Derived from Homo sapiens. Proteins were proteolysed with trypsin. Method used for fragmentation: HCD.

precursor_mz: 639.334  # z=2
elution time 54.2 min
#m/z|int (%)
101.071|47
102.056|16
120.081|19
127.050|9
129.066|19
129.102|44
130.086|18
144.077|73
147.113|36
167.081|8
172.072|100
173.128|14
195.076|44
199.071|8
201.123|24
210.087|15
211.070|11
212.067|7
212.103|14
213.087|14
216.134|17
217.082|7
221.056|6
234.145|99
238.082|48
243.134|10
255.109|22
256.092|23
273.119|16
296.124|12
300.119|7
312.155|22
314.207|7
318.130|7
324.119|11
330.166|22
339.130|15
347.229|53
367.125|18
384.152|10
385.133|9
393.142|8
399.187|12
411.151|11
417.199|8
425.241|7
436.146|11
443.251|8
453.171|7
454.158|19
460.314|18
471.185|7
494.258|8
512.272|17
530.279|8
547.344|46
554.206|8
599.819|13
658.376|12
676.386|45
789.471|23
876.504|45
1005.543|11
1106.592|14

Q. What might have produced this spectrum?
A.
1. [Carbamyl]-QTESLESLLSK (0.99)

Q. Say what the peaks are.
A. 147.113: y1, 234.145: y2, 347.229: y3, 460.314: y4, 547.344: y5, 676.386: y6, 789.471: y7, 876.504: y8, 1005.543: y9, 1106.592: y10, 172.072: b1, 273.119: b2, 129.102: y1-H2O, 130.086: y1-NH3, 216.134: y2-H2O, 658.376: y6-H2O, 255.109: b2-H2O, 256.092: b2-NH3, 384.152: b3-H2O, 385.133: b3-NH3, 471.185: b4-H2O, 144.077: a1, 173.128: int SL-CO, 199.071: int ES-H2O, 201.123: int SL, 217.082: int ES, 243.134: int LE, 300.119: int TES-H2O, 312.155: int ESL-H2O, 314.207: int SLL, 318.130: int TES, 330.166: int ESL, 417.199: int SLES, 443.251: int LESL, 101.071: imm Q, 102.056: imm E

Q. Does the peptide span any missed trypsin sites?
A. Count: 0.

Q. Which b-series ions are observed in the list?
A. b1 and b2.

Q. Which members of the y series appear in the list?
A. y1, y2, y3, y4, y5, y6, y7, y8, y9 and y10.